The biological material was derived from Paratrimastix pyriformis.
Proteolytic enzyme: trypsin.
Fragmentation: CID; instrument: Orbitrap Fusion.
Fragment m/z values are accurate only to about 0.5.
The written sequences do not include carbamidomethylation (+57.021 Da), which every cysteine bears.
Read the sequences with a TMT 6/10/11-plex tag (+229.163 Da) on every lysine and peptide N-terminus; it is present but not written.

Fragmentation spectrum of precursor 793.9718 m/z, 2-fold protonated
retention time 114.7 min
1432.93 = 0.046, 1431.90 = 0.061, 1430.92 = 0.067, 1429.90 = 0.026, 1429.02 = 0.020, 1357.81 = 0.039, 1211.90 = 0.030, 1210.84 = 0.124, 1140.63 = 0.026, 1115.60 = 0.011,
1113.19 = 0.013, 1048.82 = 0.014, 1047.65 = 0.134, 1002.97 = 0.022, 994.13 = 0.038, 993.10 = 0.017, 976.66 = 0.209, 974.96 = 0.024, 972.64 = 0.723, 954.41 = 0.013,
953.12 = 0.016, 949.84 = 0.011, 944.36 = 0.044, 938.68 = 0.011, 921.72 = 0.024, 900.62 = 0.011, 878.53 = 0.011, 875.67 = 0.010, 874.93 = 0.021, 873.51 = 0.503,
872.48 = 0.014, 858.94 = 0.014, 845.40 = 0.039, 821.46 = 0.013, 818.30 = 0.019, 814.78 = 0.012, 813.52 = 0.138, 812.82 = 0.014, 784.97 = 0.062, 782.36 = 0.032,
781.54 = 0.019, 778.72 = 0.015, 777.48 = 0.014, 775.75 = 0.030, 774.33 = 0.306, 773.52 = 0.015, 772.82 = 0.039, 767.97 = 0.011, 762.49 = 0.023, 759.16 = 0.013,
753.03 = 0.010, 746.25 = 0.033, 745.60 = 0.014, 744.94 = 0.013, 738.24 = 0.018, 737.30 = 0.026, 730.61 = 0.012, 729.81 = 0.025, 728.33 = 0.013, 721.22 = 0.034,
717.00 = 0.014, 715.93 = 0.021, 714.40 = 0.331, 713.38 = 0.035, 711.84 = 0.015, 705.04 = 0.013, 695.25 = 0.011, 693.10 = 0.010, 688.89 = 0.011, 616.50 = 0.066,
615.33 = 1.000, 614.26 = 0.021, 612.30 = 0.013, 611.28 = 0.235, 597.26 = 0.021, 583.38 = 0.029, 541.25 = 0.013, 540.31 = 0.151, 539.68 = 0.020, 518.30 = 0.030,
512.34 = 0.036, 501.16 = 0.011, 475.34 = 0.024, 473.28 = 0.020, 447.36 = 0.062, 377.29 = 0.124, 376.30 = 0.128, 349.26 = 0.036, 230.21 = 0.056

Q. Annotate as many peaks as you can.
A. y1 +K = 376.30, y2 +A = 447.36, y3 +A = 518.30, y4 +P = 615.33, y5 +V = 714.40, y6 +V = 813.52, y7 +Y = 976.66, y8 +A = 1047.65, y9 +Y = 1210.84, b1 +F = 377.29, b2 +Y = 540.31, b3 +A = 611.28, b4 +Y = 774.33, b5 +V = 873.51, b6 +V = 972.64, b8 +PA = 1140.63, a1 = 349.26, a2 = 512.34, a3 = 583.38, a5 = 845.40, precursor-H2O++ = 784.97, b2 iso1 = 541.25, b3 iso1 = 612.30, y4 iso1 = 616.50, y8 iso1 = 1048.82, y9 iso1 = 1211.90

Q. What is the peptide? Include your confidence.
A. FYAYVVPAAK (0.99)